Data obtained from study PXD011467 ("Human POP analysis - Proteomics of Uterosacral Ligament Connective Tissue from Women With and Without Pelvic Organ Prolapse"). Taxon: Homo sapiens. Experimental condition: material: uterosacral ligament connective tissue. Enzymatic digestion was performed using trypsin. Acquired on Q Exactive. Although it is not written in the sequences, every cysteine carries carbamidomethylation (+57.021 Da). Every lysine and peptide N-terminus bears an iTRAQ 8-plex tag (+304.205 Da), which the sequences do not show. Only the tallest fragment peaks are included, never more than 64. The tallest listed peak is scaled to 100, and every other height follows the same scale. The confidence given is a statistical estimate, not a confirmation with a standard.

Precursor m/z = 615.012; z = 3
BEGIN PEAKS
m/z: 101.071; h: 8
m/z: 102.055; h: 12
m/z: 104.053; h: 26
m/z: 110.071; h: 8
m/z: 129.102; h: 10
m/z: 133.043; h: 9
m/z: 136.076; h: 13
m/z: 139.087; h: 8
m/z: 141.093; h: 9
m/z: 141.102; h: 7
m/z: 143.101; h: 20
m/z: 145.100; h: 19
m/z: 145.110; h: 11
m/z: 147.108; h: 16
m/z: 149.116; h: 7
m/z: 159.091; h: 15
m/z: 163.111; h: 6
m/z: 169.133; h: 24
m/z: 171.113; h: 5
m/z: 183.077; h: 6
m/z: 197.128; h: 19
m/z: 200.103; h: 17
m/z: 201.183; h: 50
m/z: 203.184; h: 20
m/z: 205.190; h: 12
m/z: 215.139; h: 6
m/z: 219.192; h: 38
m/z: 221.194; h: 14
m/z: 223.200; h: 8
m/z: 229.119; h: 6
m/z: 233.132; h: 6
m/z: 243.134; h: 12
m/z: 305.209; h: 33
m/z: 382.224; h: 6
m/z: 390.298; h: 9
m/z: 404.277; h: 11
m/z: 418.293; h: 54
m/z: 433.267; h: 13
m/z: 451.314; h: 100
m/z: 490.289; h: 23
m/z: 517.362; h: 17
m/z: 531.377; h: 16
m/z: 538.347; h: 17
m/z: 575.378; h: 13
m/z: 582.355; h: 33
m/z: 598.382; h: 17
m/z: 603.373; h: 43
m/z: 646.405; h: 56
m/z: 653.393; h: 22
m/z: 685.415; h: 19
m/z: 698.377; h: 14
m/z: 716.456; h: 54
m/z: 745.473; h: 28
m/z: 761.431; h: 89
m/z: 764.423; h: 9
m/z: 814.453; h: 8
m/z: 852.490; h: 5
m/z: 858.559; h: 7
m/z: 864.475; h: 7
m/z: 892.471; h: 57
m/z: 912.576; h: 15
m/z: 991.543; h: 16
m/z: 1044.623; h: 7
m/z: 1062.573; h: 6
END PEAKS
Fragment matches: 451.314 is y1 +K, 582.355 is y2 +M, 653.393 is y3 +A, 852.490 is y5 +AQ, 418.293 is b1 +L, 531.377 is b2 +I, 646.405 is b3 +D, 761.431 is b4 +D, 892.471 is b5 +M, 991.543 is b6 +V, 1062.573 is b7 +A, 764.423 is y4-17, 390.298 is a1, 864.475 is a5, 101.071 is imm. Q, 104.053 is imm. M, 305.209 is whole tag
Top candidate: LIDDMVAQAMK (0.99)
Mods: only the fixed ones | Chemical formula: C66[13C]14H139N19[15N]2O23S2 | Bonds covered: 10 of 10 | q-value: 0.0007 | Neutral mass: 1842.014 Da
Likely co-fragmented peptide: QGLLPVLESFK [z=3] - 490.289 is b2, 598.382 is y2, 603.373 is b3, 685.415 is y3, 716.456 is b4, 814.453 is y4, 912.576 is b6